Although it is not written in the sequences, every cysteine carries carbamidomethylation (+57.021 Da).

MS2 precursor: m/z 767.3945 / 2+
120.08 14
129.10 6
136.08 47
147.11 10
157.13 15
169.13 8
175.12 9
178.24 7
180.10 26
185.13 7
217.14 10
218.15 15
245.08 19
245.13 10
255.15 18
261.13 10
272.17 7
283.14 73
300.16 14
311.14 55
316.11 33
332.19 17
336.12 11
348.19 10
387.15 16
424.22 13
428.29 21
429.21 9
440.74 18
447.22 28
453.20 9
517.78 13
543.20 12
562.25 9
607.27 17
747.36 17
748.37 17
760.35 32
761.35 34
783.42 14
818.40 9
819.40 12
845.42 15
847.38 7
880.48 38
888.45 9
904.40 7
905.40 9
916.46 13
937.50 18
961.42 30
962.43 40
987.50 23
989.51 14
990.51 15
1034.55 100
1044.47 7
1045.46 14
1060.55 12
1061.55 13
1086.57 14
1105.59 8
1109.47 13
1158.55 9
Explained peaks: {"y1-H2O": 129.10, "y1": 147.11, "a2": 157.13, "b2": 185.13, "b3": 300.16, "int(DEA)": 316.11, "y4": 428.29, "y8^2": 440.74, "int(PPEE)": 453.20, "y10^2": 517.78, "int(PGPPEE)": 607.27, "y7": 783.42, "y8": 880.48, "y9": 937.50, "y10": 1034.55, "y11": 1105.59}
Leading candidate: AIDEAPGPPEEPALK
Reliability: confident, 99%
Other candidates: none close
Mods: none; Calculated mass: 1532.7722 Da; Precursor mass error: +1.4 ppm; Share of listed intensity explained: 29%; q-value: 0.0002; Organism: Moorella thermoacetica; Stretches of unproven order: A1-I2, P9-E11, P12-L14
Another precursor seems to contribute: DGYIVAAGNNVAGSAR [z=2] - y1 175.12, b3 336.12, b8 747.36, y9 845.42, y10 916.46, y11 987.50, y12 1086.57

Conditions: The sample under study is from Moorella thermoacetica ATCC 39073. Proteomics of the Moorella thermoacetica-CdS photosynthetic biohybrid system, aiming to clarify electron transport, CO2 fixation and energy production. Recorded for this sample: strain: ATCC 39073. The enzyme used for digestion was trypsin. Data were collected with HCD fragmentation on Orbitrap Fusion Lumos.